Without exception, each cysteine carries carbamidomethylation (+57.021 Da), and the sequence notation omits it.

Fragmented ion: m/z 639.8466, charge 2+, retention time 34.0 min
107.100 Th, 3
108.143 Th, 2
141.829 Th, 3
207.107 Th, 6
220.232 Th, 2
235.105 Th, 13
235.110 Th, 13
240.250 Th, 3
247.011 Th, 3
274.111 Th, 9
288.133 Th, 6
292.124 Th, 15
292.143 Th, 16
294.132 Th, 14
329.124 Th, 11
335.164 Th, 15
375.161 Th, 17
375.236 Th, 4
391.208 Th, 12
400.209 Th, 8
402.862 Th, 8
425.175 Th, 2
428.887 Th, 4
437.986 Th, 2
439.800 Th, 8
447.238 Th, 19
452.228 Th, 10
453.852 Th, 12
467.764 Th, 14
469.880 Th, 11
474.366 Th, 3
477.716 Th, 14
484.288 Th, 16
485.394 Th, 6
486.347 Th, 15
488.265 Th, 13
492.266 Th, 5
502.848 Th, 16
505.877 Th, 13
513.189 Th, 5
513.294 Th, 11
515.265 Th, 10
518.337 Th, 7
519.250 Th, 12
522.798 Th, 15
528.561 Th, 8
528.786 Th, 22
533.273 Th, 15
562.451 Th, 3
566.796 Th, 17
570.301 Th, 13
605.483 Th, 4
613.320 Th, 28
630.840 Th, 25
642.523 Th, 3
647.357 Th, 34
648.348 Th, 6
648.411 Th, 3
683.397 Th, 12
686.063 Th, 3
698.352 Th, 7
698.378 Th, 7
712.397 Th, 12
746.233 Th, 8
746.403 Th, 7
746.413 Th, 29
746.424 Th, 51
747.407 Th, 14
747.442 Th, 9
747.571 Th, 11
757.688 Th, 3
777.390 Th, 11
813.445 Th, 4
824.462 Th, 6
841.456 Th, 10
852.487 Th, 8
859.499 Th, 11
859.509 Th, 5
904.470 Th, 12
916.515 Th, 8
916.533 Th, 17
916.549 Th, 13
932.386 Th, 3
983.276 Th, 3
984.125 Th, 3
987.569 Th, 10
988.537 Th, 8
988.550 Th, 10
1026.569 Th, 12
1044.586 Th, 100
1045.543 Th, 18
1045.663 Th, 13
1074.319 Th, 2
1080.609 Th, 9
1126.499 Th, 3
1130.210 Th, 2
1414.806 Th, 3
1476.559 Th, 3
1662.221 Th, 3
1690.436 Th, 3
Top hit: SFGAGIVYHLSK [0.99]
Error: +1.4 ppm
Bond coverage: 9 of 11
Protein: Excitatory amino acid transporter 2 (SLC1A2, P43004)
Species: Homo sapiens
Precursor neutral mass: 1277.679 Da
Peak assignments: 484.29 y4, 647.36 y5 +Y, 746.42 y6 +V, 859.50 y7 +I, 916.53 y8 +G, 987.57 y9 +A, 1044.59 y10 +G, 522.80 y10^2+, 235.11 b2 +SF, 292.12 b3 +G, 533.27 b6 +AGI, 1045.54 b10, 566.80 b11^2+ +S, 1026.57 y10-18, 515.27 b6-18, 777.39 b8-18, 630.84 p-18^2+

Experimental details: The sample originates from Homo sapiens. The sample: strain: HEK293T; material: cell lysate; extract: TiO2 phosphopeptide enrichment; genotype: GFP only (control). The proteins underwent trypsin digestion.